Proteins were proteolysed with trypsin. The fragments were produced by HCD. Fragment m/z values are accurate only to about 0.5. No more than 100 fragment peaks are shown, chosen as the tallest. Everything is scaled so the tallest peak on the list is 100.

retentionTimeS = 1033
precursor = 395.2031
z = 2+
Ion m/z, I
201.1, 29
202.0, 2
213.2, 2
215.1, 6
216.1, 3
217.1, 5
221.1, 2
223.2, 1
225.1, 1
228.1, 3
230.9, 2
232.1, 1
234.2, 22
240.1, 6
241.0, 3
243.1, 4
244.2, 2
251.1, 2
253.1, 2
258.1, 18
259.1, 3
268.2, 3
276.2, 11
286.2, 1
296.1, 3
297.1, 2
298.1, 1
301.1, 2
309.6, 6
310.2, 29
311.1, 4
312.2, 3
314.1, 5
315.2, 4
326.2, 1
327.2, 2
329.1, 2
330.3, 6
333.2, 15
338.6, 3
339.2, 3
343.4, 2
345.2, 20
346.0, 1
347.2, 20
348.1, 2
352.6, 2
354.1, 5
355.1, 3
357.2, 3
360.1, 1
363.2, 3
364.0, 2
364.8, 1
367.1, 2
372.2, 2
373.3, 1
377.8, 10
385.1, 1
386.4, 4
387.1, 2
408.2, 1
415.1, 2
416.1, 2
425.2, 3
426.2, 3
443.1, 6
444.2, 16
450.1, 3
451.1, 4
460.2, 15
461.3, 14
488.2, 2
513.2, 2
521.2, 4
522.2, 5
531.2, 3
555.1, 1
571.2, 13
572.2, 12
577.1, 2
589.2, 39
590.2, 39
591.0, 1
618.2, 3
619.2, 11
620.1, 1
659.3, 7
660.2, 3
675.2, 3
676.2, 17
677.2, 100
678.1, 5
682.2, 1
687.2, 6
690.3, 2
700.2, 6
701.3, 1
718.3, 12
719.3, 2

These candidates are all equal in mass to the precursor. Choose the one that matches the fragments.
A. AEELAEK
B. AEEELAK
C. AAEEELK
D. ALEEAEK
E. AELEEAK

Option A: AEELAEK. b and y ions matched: 10 for A, 8 for B, 2 for C, 6 for D and 8 for E.

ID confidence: fairly high, 95%
Explained peaks: 589.2 [y5], 201.1 [b2], 347.2 [y3], 258.1 [y2-H2O], 460.2 [y4], 718.3 [y6], 276.2 [y2], 425.2 [b4-H2O], 719.3 [y6 iso1]